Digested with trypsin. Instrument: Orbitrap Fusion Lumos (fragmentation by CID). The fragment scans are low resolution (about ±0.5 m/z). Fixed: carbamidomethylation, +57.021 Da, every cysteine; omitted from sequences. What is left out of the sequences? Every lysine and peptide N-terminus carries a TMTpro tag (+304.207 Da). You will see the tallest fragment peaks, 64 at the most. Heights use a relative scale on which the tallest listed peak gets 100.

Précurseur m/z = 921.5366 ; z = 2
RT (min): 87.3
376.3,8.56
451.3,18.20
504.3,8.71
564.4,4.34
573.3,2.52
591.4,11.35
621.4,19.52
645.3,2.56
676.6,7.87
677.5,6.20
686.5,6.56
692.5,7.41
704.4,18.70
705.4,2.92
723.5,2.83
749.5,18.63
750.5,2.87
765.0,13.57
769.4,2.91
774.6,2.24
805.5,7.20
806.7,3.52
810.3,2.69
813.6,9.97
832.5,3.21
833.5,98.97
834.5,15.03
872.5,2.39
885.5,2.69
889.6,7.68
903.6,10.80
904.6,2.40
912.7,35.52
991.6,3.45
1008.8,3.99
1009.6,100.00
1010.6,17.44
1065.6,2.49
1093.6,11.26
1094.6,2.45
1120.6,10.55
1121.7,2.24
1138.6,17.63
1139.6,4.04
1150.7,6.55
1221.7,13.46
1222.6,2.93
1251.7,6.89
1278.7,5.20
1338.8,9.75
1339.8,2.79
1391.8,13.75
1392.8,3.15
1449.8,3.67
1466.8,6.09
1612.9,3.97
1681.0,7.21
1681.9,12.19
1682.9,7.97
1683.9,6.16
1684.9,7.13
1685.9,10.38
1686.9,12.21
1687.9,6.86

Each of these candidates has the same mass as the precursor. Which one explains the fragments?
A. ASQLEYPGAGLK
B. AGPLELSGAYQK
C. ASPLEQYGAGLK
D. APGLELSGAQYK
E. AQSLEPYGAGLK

Answer: E

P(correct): 99%
Peaks accounted for: 451.3 (y1+); 564.4 (y2+); 621.4 (y3+); 692.5 (y4+); 749.5 (y5+); 1009.6 (y7+); 1138.6 (y8+); 1251.7 (y9+); 1338.8 (y10+); 1466.8 (y11+); 376.3 (b1+); 504.3 (b2+); 591.4 (b3+); 704.4 (b4+); 833.5 (b5+); 1093.6 (b7+); 1150.7 (b8+); 1221.7 (b9+); 1278.7 (b10+); 1391.8 (b11+); 991.6 (y7-H2O+); 1120.6 (y8-H2O+); 1449.8 (y11-NH3+); 573.3 (b3-H2O+); 686.5 (b4-H2O+); 676.6 (a4+); 805.5 (a5+); 1065.6 (a7+); 705.4 (b4+ isotope); 750.5 (y5+ isotope); 834.5 (b5+ isotope); 1010.6 (y7+ isotope); 1094.6 (b7+ isotope); 1139.6 (y8+ isotope); 1222.6 (b9+ isotope); 1339.8 (y10+ isotope); 1392.8 (b11+ isotope)